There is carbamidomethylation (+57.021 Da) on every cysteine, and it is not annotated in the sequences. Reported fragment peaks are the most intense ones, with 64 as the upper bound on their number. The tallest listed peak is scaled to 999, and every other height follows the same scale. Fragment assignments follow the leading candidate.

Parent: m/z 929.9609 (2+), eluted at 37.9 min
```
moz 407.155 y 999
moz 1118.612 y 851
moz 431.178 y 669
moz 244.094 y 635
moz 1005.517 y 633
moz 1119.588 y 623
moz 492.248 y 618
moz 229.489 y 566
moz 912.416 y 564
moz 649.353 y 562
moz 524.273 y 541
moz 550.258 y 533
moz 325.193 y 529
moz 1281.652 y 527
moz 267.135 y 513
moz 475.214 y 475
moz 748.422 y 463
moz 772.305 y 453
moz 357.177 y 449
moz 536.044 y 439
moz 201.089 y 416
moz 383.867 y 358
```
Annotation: {"y7+": 649.353, "y8+ +V": 748.422, "y10+ +EQ": 1005.517, "y11+ +L": 1118.612, "b4+": 431.178, "int(EQV)": 357.177}
Peptide: SDLDFYLEQVSSGIGTK, 90%
Modified residues: none | Precursor error: +4.1 ppm | Matched intensity: 29% | Order not shown by the fragments: S1-D4, F5-Y6, E8-Q9, S11-K17

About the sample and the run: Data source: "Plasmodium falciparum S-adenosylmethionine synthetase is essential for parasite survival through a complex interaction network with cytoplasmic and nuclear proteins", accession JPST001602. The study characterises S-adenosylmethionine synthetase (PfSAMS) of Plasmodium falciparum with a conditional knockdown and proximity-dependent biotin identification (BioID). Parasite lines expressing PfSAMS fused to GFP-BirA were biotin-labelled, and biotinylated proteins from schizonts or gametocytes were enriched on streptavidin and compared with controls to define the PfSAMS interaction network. The sample: organism: Plasmodium falciparum; strain: NF54; extract: streptavidin pull-down of biotinylated proteins; method: nanoLC-MS/MS Orbitrap Exploris 480 DDA positive mode. Protease for the digest: trypsin. The method of fragmentation was HCD.